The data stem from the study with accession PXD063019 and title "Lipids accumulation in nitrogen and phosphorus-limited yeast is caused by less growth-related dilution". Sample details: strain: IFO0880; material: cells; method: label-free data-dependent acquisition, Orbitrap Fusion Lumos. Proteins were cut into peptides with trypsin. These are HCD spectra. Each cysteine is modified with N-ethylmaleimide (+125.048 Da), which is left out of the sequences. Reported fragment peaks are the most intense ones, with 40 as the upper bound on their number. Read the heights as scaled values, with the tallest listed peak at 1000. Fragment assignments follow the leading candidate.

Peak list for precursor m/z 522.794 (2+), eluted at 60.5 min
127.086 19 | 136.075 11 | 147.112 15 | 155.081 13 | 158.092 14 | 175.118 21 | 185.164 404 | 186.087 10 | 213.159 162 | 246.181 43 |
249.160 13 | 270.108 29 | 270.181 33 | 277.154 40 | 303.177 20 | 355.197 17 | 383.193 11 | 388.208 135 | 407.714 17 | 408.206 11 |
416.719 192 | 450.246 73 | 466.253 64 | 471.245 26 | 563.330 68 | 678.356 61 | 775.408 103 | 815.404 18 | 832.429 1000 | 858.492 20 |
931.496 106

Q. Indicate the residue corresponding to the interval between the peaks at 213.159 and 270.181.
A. The gap comes to 57.022. The residue that fits is glycine (G), residue mass 57.021.

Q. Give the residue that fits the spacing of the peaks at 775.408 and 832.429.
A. Peak-to-peak difference 57.021; matches glycine (G), residue mass 57.021.

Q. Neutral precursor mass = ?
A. From (m/z − 1.00728) × 2 we get 1043.573 Da.

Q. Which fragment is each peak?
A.
y1+ 175.118
y2+ 303.177
y3+ 450.246
y4+ 563.330
y5+ 678.356
y6+ 775.408
y6++ 388.208
y7+ 832.429
y7++ 416.719
y8+ 931.496
y8++ 466.253
b2+ 213.159
b3+ 270.181
y1-NH3+ 158.092
y7-NH3+ 815.404
y7-H2O++ 407.714
y7-NH3++ 408.206
a2+ 185.164
internal GP-CO 127.086
internal GP 155.081
internal GPD 270.108
internal GPDL 383.193

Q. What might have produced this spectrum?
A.
- IVGPDLFQR (prob. 99%)

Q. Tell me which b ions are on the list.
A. b2 and b3.

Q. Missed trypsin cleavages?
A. No.

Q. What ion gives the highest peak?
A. m/z: 832.429 | Ion: y7+ | Description: the last 7 residues (GPDLFQR), charge 1+

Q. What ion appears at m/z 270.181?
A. That's b3+ at m/z 270.181, in other words the first 3 residues (IVG), charge 1+.